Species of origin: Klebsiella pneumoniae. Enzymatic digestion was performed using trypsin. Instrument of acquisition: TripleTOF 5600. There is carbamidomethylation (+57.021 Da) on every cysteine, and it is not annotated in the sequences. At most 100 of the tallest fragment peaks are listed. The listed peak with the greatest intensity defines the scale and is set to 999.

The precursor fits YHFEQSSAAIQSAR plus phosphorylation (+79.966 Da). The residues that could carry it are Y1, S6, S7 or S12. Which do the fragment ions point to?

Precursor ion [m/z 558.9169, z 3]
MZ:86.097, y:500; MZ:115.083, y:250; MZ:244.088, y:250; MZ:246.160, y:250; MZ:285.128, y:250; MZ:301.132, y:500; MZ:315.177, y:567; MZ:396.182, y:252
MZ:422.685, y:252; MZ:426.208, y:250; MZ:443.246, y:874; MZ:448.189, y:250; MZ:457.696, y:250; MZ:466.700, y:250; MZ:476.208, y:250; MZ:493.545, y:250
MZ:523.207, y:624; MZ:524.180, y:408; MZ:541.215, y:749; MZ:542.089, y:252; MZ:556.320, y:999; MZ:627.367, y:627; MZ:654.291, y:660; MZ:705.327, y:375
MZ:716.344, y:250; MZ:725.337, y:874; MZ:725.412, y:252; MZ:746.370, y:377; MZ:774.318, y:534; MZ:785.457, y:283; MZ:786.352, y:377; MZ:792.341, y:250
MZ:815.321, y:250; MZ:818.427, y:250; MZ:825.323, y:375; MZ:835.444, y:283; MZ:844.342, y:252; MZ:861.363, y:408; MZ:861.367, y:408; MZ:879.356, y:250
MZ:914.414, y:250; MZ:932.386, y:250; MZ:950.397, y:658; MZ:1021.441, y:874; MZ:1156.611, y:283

y4 at 541.215, y6 at 725.337 and b9 at 1021.441 will fit S12 but will not fit S7. ion(s): y4 at 541.215, y6 at 725.337 and b9 at 1021.441 | fits: S12 | does not fit: S6. It is S12, and not Y1, that fits y4 at 541.215, y6 at 725.337 and b9 at 1021.441. S12 carries the modification: YHFEQSSAAIQS[Phospho]AR.

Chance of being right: 99%
Peaks accounted for:
| m/z | ion |
|---|---|
| 556.320 | y5-H3PO4 |
| 725.337 | y6 |
| 1021.441 | b9 |
| 541.215 | y4 |
| 654.291 | y5 |
| 950.397 | b8 |
| 627.367 | y6-H3PO4 |
| 523.207 | y4-H2O |
| 315.177 | y3-H3PO4 |
| 774.318 | b6-H2O |
| 86.097 | L/I immonium |
| 301.132 | b2 |
| 524.180 | y4-NH3 |
| 861.363 | b7-H2O |
| 246.160 | y2 |
| 466.700 | b8-H2O²⁺ |
| 792.341 | b6 |
| 879.356 | b7 |
| 932.386 | b8-H2O |